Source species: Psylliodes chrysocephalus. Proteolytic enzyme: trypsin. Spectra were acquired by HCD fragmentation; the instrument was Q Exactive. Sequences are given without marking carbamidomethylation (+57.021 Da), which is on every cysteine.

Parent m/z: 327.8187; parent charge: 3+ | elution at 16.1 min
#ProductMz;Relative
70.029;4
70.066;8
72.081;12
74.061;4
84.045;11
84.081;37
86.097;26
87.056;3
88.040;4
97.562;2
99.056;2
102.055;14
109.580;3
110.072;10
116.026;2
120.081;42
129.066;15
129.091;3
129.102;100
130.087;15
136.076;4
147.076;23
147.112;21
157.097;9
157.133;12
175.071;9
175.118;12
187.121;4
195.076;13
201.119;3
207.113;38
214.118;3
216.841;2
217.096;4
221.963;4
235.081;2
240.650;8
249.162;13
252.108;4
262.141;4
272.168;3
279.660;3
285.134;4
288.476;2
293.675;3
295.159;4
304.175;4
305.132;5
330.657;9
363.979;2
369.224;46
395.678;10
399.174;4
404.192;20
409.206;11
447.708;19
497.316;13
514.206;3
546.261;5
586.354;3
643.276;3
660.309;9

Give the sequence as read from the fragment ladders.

The uncharged mass of the precursor at m/z 327.8187 (3+) is 980.434 Da.

In the y series, reading runs from the C-terminus and begins at water plus a proton (19.018):
y1 147.112: +128.094 = K
y2 262.141: +115.029 = D
y3 409.206: +147.065 = F
y4 546.261: +137.055 = H
y5 660.309: +114.048 = N
Final y -> MH+: 321.13 = an unresolved gap

The steps fix [321.13]NHFDK, where a mass stands for residues that they leave open.

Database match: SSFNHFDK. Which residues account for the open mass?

321.13 = SSF (calculated 321.132)
Total: 980.435 Da calculated, 980.434 Da from the precursor.

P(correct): 99%
Interpreted peaks: 129.102 = y1-18, 120.081 = imm(F), 84.081 = imm(K-17), 147.076 = a2, 147.112 = y1, 404.192 = y6^2, 447.708 = y7^2, 130.087 = y1-17, 409.206 = y3, 395.678 = y6-17^2, 110.072 = imm(H), 330.657 = y5^2, 175.071 = b2, 660.309 = y5, 546.261 = y4, 262.141 = y2, 88.040 = imm(D), 74.061 = y1^2, 399.174 = internal FNH, 514.206 = internal NHFD, 643.276 = y5-17, 87.056 = imm(N)